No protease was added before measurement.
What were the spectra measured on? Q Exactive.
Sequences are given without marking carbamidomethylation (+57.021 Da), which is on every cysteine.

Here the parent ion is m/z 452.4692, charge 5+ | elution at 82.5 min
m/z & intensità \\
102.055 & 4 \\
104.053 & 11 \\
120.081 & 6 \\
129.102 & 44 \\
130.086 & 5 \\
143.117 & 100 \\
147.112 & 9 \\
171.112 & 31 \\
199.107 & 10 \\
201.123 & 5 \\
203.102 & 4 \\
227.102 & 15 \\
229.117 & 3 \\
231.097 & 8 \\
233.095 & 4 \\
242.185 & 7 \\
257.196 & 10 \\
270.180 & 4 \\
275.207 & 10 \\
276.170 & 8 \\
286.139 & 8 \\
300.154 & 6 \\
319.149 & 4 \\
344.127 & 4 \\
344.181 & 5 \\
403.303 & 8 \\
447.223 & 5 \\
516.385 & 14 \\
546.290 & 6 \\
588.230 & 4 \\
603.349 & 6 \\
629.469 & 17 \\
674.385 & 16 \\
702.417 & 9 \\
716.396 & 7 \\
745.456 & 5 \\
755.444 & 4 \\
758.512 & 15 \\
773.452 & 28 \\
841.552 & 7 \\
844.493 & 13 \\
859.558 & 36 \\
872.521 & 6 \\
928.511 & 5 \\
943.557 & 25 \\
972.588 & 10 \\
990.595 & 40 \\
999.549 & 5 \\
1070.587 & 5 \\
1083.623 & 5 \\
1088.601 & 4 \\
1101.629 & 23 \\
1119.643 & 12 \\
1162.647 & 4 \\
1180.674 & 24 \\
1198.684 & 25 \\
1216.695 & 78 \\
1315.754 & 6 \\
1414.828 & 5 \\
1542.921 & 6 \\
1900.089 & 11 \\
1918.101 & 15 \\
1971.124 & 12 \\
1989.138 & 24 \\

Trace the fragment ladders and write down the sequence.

The precursor, m/z 452.4692 with charge state 5+, has neutral mass 2257.310 Da.

Stepping through the y ions from the C-terminus, beginning from water plus a proton (19.018):
y1 147.112: +128.094 = K
y2 275.207: +128.095 = K
y3 403.303: +128.096 = K
y4 516.385: +113.082 = L/I
y5 629.469: +113.084 = L/I
y6 758.512: +129.043 = E
y7 859.558: +101.046 = T
y8 990.595: +131.037 = M
y9 1119.643: +129.048 = E
y10 1216.695: +97.052 = P
y11 1315.754: +99.059 = V
y12 1414.828: +99.074 = V
y13 1542.921: +128.093 = K
y? 1918.101: +375.180 = a stretch of undetermined residues
y? 1989.138: +71.037 = A
Spacing between the final y ion and MH+: 269.18 = a gap, perhaps L/I + R

b series from the N-terminal end, starting value H+ (1.007):
b2 171.112: +170.105 = a gap, perhaps A + V, or G + L/I
b3 270.180: +99.068 = V
b? 716.396: +446.216 = a stretch of undetermined residues
b? 844.493: +128.097 = K
b? 943.557: +99.064 = V

So far the sequence reads <gap 170.105>VA<gap 375.180>KVVPEMTELLKKK, with masses in place of the unread parts. Mass does not tell L from I, so L stands for either.

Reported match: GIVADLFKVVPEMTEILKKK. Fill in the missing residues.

GI accounts for the 170.105 gap (calc. 170.106).
DLF accounts for the 375.180 gap (calc. 375.179).
The peptide's calculated mass is 2257.312 Da.

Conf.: very high
Identified fragments:
y1 147.112
y2 275.207
y3 403.303
y4 516.385
y5 629.469
y6 758.512
y7 859.558
y8 990.595
y9 1119.643
y10 1216.695
y11 1315.754
y12 1414.828
y13 1542.921
y16 1918.101
y17 1989.138
b2 171.112
b3 270.180
b7 716.396
b8 844.493
b9 943.557
b17++ 928.511
y1-H2O 129.102
y1-NH3 130.086
y2-H2O 257.196
y7-H2O 841.552
y8-H2O 972.588
y9-H2O 1101.629
y10-H2O 1198.684
y16-H2O 1900.089
y17-H2O 1971.124
a2 143.117
a3 242.185
int(PE-CO) 199.107
int(DL-CO) 201.123
int(TE-CO) 203.102
int(PE) 227.102
int(DL) 229.117
int(TE) 231.097
int(MT) 233.095
int(FK) 276.170
int(VAD) 286.139
int(ADL) 300.154
int(TEI) 344.181
int(ADLF) 447.223
int(PEMTE) 588.230
imm. E 102.055
imm. M 104.053
imm. F 120.081